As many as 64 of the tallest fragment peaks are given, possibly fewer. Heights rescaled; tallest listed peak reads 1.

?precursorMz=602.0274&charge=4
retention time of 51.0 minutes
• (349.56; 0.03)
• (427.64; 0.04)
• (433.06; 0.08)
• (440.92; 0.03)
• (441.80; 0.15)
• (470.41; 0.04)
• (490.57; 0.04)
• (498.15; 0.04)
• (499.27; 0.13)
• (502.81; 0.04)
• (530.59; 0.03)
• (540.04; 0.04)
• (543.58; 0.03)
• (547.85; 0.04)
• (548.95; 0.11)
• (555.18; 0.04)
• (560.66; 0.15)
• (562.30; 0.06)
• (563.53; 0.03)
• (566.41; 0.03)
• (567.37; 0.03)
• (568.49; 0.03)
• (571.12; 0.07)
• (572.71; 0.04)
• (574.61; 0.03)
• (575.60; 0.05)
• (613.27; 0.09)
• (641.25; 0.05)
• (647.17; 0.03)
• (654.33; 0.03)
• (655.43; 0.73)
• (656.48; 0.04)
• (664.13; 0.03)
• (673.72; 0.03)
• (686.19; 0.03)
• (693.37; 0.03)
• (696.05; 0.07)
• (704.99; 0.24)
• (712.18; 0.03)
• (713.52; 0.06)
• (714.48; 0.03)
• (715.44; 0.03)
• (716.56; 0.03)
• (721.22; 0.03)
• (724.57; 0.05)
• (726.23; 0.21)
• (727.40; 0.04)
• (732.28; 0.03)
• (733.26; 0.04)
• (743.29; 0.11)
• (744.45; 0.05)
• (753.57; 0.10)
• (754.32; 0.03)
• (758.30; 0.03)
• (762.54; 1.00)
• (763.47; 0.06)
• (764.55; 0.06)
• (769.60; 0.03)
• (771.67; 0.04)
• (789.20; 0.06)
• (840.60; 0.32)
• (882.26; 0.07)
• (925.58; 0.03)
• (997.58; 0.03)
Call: THMQDLK[+27.9949]DVTNNVHYENYR - tentative, 45%; or [+27.9949]-THMQDLKDVTNNVHYENYR - tentative, 40%
Positional isomers that this scan does not fully resolve.
Interpreted peaks (top candidate): [(655.43, "y10++"), (704.99, "y11++"), (762.54, "y12++"), (840.60, "y13++"), (560.66, "y13+++"), (498.15, "b4"), (613.27, "b5"), (726.23, "b6"), (882.26, "b7"), (441.80, "b7++"), (499.27, "b8++"), (548.95, "b9++"), (727.40, "b6 13C")]

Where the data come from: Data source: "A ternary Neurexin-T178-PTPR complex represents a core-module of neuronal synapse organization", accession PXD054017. The study covers Mus musculus and Rattus norvegicus. Experimental condition: material: brain membrane fraction; treatment: affinity purification with anti-TAFA2; method: Orbitrap Elite, CID top10. Proteolysis: trypsin. Dissociation method: CID. Low-resolution MS/MS; allow 0.5 m/z on fragment masses.